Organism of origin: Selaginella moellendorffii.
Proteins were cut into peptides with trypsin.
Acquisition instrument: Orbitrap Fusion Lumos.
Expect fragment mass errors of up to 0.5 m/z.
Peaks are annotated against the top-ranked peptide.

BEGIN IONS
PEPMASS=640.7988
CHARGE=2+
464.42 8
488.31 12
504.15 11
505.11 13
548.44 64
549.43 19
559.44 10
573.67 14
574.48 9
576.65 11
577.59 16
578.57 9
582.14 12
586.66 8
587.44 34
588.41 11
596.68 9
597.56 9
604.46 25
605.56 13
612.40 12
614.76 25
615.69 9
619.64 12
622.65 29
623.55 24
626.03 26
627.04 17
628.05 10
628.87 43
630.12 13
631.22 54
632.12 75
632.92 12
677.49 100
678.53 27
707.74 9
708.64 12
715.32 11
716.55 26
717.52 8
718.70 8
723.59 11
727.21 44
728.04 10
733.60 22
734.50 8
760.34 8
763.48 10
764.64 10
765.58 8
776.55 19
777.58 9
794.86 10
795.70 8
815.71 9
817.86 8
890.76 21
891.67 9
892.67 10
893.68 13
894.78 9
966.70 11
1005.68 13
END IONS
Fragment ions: y4 (548.44); y5 (677.49); y6 (776.55); y8 (1005.68); b6 (604.46); b5-NH3 (488.31); b6-NH3 (587.44); p-H2O^2+ (632.12); y4 isotope (549.43); b6-NH3 isotope (588.41); y5 isotope (678.53); y6 isotope (777.58)
Potential peptides:
1. AGFDNVEPFER [99%]
Calculated monoisotopic mass: 1279.5833 Da; Precursor mass error: -0.2 ppm; Bonds covered: 4 of 10; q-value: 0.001; Measured neutral mass: 1279.583 Da; Order taken from the database: A1-F3, D4-N5, P8-R11